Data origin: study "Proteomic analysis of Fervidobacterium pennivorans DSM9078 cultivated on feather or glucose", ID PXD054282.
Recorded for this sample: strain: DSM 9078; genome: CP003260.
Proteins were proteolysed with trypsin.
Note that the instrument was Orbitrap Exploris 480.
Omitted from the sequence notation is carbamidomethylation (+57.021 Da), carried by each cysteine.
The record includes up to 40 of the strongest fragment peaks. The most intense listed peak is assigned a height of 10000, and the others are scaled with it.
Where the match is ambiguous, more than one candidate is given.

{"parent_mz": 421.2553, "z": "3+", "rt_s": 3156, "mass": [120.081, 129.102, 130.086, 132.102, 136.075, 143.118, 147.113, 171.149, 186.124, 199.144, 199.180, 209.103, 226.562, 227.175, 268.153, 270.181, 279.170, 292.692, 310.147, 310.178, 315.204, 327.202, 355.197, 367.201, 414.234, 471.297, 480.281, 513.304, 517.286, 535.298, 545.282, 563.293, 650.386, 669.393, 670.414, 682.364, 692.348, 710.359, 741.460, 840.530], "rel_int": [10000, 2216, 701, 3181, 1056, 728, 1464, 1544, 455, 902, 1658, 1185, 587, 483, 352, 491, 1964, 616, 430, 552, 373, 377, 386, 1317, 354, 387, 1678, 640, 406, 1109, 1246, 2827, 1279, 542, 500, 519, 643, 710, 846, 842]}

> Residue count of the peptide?
12 amino acid residues.

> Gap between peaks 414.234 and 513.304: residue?
The gap equals 99.070 and corresponds to valine (V), which has a residue mass of 99.068.

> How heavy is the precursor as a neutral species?
1260.744 Da = 3 × (m/z − 1.00728).

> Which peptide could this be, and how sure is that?
IGKDVVGIIGYK
Assignment confidence: 99%

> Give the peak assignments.
y1: 147.113
y2: 310.178
y3: 367.201
y4: 480.281
y6: 650.386
b4: 414.234
b5: 513.304
b7: 669.393
y1-H2O: 129.102
y1-NH3: 130.086
a2: 143.118
internal-VGI: 270.181
Imm-Y: 136.075

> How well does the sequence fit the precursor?
Expected m/z 421.2553; deviation -0.1 ppm.

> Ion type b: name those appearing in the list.
b4, b5 and b7.

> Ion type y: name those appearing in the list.
y1, y2, y3, y4 and y6.

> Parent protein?
Peptidase family protein (Ferpe_1344, H9UD28), residues 99 to 110.